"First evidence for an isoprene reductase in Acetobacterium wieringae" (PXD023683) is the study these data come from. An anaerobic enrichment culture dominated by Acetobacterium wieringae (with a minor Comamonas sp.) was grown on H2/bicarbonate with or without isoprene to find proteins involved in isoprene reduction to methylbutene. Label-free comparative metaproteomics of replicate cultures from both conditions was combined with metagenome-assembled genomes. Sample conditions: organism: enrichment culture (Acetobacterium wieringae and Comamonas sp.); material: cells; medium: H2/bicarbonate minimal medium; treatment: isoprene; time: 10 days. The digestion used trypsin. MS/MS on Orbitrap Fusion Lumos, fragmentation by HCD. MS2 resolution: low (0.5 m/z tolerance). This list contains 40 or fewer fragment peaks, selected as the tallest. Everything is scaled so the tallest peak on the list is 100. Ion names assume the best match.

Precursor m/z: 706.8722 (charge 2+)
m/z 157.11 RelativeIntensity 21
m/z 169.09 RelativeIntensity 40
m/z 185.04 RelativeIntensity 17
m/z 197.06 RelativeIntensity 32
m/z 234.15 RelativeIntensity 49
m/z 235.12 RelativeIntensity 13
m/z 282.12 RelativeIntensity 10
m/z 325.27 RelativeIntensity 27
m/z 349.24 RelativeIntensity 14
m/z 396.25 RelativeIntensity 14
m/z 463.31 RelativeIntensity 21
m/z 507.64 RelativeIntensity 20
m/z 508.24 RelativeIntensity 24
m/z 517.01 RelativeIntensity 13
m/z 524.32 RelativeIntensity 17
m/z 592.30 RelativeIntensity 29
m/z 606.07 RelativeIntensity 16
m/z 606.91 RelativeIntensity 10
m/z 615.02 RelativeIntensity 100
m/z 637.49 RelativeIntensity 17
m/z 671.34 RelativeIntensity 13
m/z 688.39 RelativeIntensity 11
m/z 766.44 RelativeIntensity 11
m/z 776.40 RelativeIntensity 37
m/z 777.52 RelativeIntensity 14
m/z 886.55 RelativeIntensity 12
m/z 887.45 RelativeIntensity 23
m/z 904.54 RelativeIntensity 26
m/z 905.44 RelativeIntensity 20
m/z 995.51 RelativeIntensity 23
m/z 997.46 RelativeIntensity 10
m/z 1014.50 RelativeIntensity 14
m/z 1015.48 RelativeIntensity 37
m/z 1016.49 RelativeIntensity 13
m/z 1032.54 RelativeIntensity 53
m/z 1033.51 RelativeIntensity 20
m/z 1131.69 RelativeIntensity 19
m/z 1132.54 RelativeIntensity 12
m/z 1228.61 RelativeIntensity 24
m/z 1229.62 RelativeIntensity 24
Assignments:
157.11 a2
185.04 b2
234.15 y2
282.12 b3
349.24 y3
463.31 y4
517.01 y9 2+
592.30 y5
606.07 y11-H2O 2+
615.02 y11 2+
637.49 b6
671.34 y12 2+
688.39 y6-NH3
776.40 y7
777.52 y7 isotope
886.55 y8-H2O
887.45 y8-NH3
904.54 y8
1014.50 y9-H2O
1015.48 y9-NH3
1016.49 y9-NH3 isotope
1032.54 y9
1033.51 y9 isotope
1131.69 y10
1132.54 y10 isotope
1228.61 y11
Candidate: ALPVQQAIENDSK (confidence 99%)
Modifications: none
Monoisotopic mass: 1411.7307 Da
Error: -0.6 ppm
Intensity explained: 69%
Bonds covered: 10 of 12
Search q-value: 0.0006